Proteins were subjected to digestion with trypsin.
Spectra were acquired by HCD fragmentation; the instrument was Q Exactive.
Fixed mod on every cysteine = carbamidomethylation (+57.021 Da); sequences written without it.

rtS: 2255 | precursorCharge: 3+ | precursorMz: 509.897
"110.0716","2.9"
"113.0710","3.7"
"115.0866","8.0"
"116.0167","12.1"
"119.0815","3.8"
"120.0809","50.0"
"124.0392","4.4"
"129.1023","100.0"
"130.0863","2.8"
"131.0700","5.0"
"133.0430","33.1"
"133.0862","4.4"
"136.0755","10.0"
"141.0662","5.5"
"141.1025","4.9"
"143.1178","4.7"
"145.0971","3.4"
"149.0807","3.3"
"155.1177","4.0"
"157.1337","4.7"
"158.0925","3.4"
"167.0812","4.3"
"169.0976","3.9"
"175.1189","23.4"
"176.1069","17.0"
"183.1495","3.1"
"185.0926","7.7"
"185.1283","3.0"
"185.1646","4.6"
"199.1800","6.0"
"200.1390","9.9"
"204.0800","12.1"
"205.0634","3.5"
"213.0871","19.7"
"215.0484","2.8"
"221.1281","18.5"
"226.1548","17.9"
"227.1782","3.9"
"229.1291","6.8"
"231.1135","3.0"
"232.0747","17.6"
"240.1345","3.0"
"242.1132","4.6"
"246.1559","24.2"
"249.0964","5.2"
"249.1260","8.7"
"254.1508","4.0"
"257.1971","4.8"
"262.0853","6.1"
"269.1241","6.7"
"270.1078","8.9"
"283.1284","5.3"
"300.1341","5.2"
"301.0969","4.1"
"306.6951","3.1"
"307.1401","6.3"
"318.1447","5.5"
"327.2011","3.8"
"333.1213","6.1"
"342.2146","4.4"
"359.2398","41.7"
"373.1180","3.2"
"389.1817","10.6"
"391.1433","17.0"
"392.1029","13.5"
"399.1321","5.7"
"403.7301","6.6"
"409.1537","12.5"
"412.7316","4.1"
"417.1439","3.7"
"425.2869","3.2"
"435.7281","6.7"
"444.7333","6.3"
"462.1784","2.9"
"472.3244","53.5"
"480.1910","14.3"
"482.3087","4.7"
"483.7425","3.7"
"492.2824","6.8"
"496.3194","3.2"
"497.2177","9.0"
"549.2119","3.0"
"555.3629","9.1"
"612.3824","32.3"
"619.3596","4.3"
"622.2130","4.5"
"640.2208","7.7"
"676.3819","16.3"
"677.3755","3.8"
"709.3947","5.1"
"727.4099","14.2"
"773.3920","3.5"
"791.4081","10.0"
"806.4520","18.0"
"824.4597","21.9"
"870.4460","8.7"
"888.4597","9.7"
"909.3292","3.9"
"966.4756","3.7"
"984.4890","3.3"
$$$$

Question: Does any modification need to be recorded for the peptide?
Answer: Modified: yes (oxidation on M9).

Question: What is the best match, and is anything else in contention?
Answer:
#1 FTCACPDGM[+15.9949]LLAR (prob. 99%)

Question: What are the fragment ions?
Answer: 175.1189 is y1+ | 246.1559 is y2+ | 359.2398 is y3+ | 472.3244 is y4+ | 619.3596 is y5+ | 676.3819 is y6+ | 791.4081 is y7+ | 888.4597 is y8+ | 444.7333 is y8++ | 249.1260 is b2+ | 409.1537 is b3+ | 480.1910 is b4+ | 640.2208 is b5+ | 909.3292 is b8+ | 158.0925 is y1-NH3+ | 229.1291 is y2-NH3+ | 342.2146 is y3-NH3+ | 555.3629 is y5-CH4SO+ | 612.3824 is y6-CH4SO+ | 727.4099 is y7-CH4SO+ | 773.3920 is y7-H2O+ | 824.4597 is y8-CH4SO+ | 870.4460 is y8-H2O+ | 412.7316 is y8-CH4SO++ | 435.7281 is y8-H2O++ | 984.4890 is y9-CH4SO+ | 231.1135 is b2-H2O+ | 391.1433 is b3-H2O+ | 462.1784 is b4-H2O+ | 622.2130 is b5-H2O+ | 221.1281 is a2+ | 270.1078 is internal PDG | 333.1213 is internal TCA | 373.1180 is internal CPD | 392.1029 is internal CAC | 417.1439 is internal PDGM[+15.9949] | 120.0809 is Imm-F | 133.0430 is Imm-C(cam)

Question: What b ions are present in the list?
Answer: b2, b3, b4, b5 and b8.

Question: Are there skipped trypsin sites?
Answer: No site was missed.